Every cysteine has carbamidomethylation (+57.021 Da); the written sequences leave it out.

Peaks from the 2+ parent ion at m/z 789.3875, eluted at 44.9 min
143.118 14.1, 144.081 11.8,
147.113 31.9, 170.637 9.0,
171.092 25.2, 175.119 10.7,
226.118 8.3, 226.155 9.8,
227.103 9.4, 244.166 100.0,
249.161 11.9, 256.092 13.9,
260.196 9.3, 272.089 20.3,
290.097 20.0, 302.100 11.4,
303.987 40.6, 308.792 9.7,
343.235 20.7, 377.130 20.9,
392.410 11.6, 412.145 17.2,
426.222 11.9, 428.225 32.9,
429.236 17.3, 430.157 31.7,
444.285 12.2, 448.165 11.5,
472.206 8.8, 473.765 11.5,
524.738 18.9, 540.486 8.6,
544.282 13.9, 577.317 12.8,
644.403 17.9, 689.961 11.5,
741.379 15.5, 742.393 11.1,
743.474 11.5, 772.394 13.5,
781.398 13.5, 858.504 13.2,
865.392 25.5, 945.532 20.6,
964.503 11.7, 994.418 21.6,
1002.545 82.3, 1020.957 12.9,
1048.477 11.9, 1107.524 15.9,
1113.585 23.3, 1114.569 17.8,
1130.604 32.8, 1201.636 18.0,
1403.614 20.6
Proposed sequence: SSDSAQGSDVSLTVPK
Estimated confidence: 99%
Could also be: none found
Formula: C64H108N18O28
Monoisotopic mass: 1576.7580 Da
Mass error: +1.5 ppm
Explained intensity: 47%
Bonds covered: 12 of 15
Neutral mass: 1576.760 Da
Cleavage: one end was not made by the enzyme
Order not shown by the fragments: S1-D3, S11-L12
Marked peaks: 147.113 = y(1), 226.155 = y(2)-H2O, 244.166 = y(2), 272.089 = b(3)-H2O, 290.097 = b(3), 343.235 = y(3), 377.130 = b(4), 430.157 = b(5)-H2O, 444.285 = y(4), 448.165 = b(5), 644.403 = y(6), 743.474 = y(7), 858.504 = y(8), 945.532 = y(9), 1002.545 = y(10), 1113.585 = y(11)-NH3, 1130.604 = y(11), 1201.636 = y(12)

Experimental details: Species sampled: Bos taurus. Enzymatic digestion was performed using trypsin. The instrument was Q Exactive, and the fragmentation method was HCD.